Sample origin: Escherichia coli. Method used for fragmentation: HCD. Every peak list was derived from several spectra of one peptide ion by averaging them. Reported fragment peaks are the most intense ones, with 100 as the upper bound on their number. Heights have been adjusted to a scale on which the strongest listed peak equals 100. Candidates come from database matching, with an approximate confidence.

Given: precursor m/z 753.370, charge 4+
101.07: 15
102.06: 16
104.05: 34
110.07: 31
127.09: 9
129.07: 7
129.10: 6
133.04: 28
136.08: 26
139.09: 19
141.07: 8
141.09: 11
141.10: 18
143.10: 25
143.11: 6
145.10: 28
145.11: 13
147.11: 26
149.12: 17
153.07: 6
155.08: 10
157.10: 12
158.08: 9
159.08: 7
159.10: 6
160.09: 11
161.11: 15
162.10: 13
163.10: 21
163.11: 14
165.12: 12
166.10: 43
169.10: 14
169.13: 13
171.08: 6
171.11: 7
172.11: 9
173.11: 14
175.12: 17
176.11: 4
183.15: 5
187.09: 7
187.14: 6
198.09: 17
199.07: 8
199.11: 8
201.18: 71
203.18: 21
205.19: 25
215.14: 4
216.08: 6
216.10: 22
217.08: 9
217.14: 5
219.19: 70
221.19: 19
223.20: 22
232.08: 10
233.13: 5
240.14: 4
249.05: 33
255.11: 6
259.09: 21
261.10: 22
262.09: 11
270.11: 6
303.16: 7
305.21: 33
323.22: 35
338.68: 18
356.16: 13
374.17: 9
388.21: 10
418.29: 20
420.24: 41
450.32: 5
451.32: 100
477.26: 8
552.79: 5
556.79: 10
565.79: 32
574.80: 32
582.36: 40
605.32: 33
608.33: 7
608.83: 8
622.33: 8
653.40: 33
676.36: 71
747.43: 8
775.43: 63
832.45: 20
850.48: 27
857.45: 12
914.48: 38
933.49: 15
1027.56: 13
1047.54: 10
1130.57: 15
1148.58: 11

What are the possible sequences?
{"[iTRAQ8plex]-N[Deamidated]GQAVGTNTIGSSEAC[Carbamidomethyl]MLGGM[Oxidation]AMK[iTRAQ8plex]": "confident, 99%"}

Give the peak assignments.
101.07 = imm Q | 102.06 = imm E | 104.05 = imm M | 133.04 = imm C(cam) | 262.09 = int GGM[Oxidation] | 305.21 = whole tag | 374.17 = int GTNT | 420.24 = b1 | 451.32 = y1 | 477.26 = b2 | 582.36 = y2 | 605.32 = b3 | 653.40 = y3 | 676.36 = b4 | 747.43 = a5 | 775.43 = b5 | 832.45 = b6 | 850.48 = y6-CH4SO | 857.45 = y5 | 914.48 = y6 | 933.49 = b7 | 1027.56 = y7 | 1047.54 = b8 | 1130.57 = b9-H2O | 1148.58 = b9

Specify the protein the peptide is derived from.
Glutamate decarboxylase alpha (gadA, P69908), residues 115 to 138; number of other genes with the same peptide: 1.

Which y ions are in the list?
y1, y2, y3, y5, y6 and y7.

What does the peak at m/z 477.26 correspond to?
m/z: 477.26 | Ion: b2 | Description: the first 2 residues (NG), charge 1+

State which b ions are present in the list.
b1, b2, b3, b4, b5, b6, b7, b8 and b9.